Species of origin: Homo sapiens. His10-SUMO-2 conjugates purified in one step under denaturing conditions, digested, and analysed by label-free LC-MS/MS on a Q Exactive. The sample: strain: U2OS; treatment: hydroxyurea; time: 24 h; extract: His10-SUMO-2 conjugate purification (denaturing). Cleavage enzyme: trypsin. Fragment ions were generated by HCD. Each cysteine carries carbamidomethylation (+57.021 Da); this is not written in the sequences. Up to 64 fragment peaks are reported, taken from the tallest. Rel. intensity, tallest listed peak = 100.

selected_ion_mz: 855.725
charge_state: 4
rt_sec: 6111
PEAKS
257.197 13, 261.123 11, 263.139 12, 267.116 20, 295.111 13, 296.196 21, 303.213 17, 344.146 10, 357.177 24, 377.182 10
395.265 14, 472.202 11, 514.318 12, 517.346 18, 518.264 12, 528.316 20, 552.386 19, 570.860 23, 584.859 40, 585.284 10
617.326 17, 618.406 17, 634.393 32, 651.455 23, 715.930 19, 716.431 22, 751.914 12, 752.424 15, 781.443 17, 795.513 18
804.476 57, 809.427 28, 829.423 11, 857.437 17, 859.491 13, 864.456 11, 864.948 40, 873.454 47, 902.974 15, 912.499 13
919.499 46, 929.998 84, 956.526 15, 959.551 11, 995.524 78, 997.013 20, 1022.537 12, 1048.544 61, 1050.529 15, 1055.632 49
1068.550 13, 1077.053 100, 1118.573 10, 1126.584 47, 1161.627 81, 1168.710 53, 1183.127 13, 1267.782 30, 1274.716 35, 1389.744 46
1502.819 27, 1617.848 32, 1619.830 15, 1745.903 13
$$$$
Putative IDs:
  KKPVVVSGPYIVYMLQDLDILEDWTTIRK | secure, 99%
Mods: none | Matched intensity: 83% | Protein's organism: Homo sapiens | Residues the ladder does not order: P3-V5, S7-G8, P9-Y10, W24-T25, T26-I27, R28-K29
Interpreted peaks:
- b2, 257.197
- internal PY, 261.123
- internal VY, 263.139
- internal YM-CO, 267.116
- internal YM, 295.111
- internal PVV, 296.196
- y2, 303.213
- internal DLD, 344.146
- internal LQD, 357.177
- internal PVVV, 395.265
- internal QDLD, 472.202
- y4, 517.346
- b10++, 528.316
- b5, 552.386
- b11++, 584.859
- b12++, 634.393
- b6, 651.455
- b13++, 715.930
- b13++ isotope, 716.431
- y12++, 751.914
- b14++, 781.443
- b8, 795.513
- y6, 804.476
- y13++, 809.427
- y14-H2O++, 864.456
- y14-NH3++, 864.948
- y14++, 873.454
- y7, 919.499
- y15++, 929.998
- y16++, 995.524
- y8, 1048.544
- b10, 1055.632
- y17-NH3++, 1068.550
- y17++, 1077.053
- y18++, 1126.584
- y9, 1161.627
- b11, 1168.710
- y19++, 1183.127
- b12, 1267.782
- y10, 1274.716
- y11, 1389.744
- y12, 1502.819
- y13, 1617.848
- y14, 1745.903